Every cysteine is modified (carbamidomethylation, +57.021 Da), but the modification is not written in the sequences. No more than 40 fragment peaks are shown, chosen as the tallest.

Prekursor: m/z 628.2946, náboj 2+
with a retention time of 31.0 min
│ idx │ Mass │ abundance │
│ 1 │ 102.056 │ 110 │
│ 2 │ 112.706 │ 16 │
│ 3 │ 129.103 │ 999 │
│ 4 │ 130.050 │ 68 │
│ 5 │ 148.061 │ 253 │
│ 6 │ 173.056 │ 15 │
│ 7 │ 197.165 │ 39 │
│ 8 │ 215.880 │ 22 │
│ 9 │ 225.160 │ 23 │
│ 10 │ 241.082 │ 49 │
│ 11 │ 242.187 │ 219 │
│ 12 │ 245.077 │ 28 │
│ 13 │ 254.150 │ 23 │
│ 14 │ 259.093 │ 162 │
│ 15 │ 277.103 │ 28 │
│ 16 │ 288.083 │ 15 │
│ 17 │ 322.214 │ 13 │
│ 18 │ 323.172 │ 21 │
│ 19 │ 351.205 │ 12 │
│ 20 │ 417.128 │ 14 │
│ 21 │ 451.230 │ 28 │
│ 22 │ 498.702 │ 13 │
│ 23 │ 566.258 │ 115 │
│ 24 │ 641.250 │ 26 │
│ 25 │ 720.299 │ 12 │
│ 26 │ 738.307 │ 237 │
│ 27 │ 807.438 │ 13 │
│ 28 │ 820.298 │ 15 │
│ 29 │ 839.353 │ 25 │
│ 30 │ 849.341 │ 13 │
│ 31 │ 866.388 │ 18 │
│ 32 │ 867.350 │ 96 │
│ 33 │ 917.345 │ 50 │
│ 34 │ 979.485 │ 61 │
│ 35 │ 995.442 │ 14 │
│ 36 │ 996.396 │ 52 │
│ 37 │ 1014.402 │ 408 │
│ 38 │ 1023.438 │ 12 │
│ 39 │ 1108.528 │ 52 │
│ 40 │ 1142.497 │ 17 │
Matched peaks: 148.06 is y1 | 277.10 is y2 | 820.30 is y9 | 917.35 is y10 | 1014.40 is y11 | 1142.50 is y12 | 242.19 is b2 | 807.44 is b9 | 979.49 is b11 | 1108.53 is b12 | 130.05 is y1-18 | 259.09 is y2-18 | 996.40 is y11-18 | 225.16 is b2-17 | 322.21 is b3-17 | 173.06 is DG internal | 245.08 is DE internal | 288.08 is DGD internal | 323.17 is PPGA internal | 417.13 is DGDE internal | 451.23 is PPGAGA internal | 102.06 is imm E
Peptide candidates:
* LKPPGAGADGDEE: very strong
Modified residues: none; Elemental formula: C52H82N14O22; Monoisotopic mass: 1254.5728 Da; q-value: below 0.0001; Protein: Uncharacterized protein (Esi_0228_0033, D7FS72); Order not shown by the fragments: G5-D9, G10-D11

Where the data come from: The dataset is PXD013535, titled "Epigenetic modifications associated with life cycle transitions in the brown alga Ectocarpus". Sample source (organism): Ectocarpus siliculosus. Conditions of this sample: strain: Ec32; material: histones from isolated nuclei; extract: acid-extracted histones, SDS-PAGE gel band, protease digest. The peptides come from proteins digested with trypsin. MS instrument: Q Exactive HF-X | fragmentation: HCD.